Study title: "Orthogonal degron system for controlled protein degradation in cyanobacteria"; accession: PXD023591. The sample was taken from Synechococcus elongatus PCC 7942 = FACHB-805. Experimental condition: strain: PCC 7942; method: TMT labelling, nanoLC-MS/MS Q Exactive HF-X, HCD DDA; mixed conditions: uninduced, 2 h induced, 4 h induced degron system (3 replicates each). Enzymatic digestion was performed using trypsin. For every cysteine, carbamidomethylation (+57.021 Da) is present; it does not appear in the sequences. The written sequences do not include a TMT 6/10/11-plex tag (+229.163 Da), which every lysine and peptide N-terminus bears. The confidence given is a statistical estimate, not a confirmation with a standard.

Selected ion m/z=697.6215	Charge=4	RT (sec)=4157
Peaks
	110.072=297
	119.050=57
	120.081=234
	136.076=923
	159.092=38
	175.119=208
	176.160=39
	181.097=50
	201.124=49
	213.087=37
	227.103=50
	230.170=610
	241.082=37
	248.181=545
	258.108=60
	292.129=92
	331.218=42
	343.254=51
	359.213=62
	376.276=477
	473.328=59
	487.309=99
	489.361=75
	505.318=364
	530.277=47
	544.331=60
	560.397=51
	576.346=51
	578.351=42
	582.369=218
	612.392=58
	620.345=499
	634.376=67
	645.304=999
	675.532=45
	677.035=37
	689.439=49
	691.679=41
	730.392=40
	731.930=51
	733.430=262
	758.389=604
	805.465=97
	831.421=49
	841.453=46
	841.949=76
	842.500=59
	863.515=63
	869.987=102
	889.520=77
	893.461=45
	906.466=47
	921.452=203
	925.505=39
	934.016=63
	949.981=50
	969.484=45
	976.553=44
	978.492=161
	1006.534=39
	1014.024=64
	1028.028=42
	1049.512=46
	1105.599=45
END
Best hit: EGNDLYQEFKESGVIDEK 0.99
PTMs: only the fixed ones; Molecular formula: C115[13C]12H198N25[15N]3O41; Monoisotopic mass: 2786.4583 Da; Mass error: -0.5 ppm; Explained intensity: 73%; Protein: ATP synthase subunit beta (atpD, Q31KS4); Location: 198-215; Order not fixed by the main ion series: G2-N3
Peak identities:
ion	m/z
imm(F)	120.081
imm(Y)	136.076
whole tag	230.170
internal QE	258.108
internal YQ	292.129
a1	331.218
b1	359.213
y1	376.276
y2-H2O	487.309
y2	505.318
b3	530.277
y3	620.345
internal EFK	634.376
b4	645.304
a5	730.392
y9++	731.930
y4	733.430
b5	758.389
y10++	805.465
b10++	841.949
y11++	869.987
y6	889.520
a6	893.461
b11++	906.466
b6	921.452
y12-NH3++	925.505
y12++	934.016
b12++	949.981
b13-H2O++	969.484
y7	976.553
b13++	978.492
y13-H2O++	1006.534
b14++	1028.028
b7	1049.512
y8	1105.599